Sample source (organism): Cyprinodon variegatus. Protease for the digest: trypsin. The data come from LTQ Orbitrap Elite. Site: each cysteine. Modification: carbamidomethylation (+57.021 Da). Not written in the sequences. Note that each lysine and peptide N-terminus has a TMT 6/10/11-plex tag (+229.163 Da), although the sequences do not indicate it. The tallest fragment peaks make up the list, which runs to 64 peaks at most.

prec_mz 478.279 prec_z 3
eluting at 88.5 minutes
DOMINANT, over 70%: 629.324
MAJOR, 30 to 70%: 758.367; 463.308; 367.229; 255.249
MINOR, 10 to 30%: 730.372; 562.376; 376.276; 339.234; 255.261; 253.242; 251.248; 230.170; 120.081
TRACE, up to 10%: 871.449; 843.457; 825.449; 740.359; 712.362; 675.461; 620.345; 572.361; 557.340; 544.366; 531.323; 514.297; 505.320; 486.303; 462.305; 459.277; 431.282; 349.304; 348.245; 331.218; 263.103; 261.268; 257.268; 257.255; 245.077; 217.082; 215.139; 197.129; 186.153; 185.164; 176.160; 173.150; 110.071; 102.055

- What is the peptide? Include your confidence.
  HFDELVSK - 0.99

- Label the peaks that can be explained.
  {"y1": 376.276, "y2": 463.308, "y3": 562.376, "y4": 675.461, "b1": 367.229, "b2": 514.297, "b3": 629.324, "b4": 758.367, "b5": 871.449, "y3-H2O": 544.366, "b4-H2O": 740.359, "a1": 339.234, "a2": 486.303, "a4": 730.372, "a5": 843.457, "internal DE-CO": 217.082, "internal DE": 245.077, "internal FD": 263.103, "immonium E": 102.055, "immonium H": 110.071, "immonium F": 120.081, "cleaved tag": 230.170}